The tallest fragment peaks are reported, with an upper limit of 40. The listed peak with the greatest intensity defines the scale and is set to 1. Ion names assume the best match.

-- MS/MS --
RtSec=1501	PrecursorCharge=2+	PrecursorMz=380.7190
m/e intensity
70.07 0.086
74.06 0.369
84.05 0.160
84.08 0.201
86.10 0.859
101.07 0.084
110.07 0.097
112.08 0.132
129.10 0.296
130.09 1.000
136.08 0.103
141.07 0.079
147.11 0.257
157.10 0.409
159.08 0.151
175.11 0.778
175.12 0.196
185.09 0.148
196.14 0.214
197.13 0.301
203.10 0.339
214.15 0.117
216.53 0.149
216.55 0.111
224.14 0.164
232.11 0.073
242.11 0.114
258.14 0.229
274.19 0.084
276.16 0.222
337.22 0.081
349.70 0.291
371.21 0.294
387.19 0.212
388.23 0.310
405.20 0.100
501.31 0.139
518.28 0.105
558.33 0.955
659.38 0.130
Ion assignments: 175.12 y(1) +R | 274.19 y(2) +V | 388.23 y(3) +N | 501.31 y(4) +I | 558.33 y(5) +G | 659.38 y(6) +T | 203.10 b(2) +TT | 185.09 b(2)-H2O | 242.11 b(3)-H2O | 74.06 a(1) | 175.11 a(2) | 141.07 internal TG-H2O | 159.08 internal TG | 86.10 imm. L/I
Top hit: TTGINVR (almost certain, 99%)
Chemical formula: C31H57N11O11; Calculated mass: 759.4239 Da; Precursor error: -0.6 ppm; Cleavages seen: 6 of 6; From protein: T-complex protein 1 subunit delta (Cct4, P80315); Location: 490-496; Precursor neutral mass: 759.423 Da; Order taken from the database: none

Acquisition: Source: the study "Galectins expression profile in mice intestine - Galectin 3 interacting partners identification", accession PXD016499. Derived from Mus musculus. Conditions of this sample: strain: C57BL/6; material: jejunum enterocytes. Proteins were digested with trypsin. Spectra were acquired by HCD fragmentation.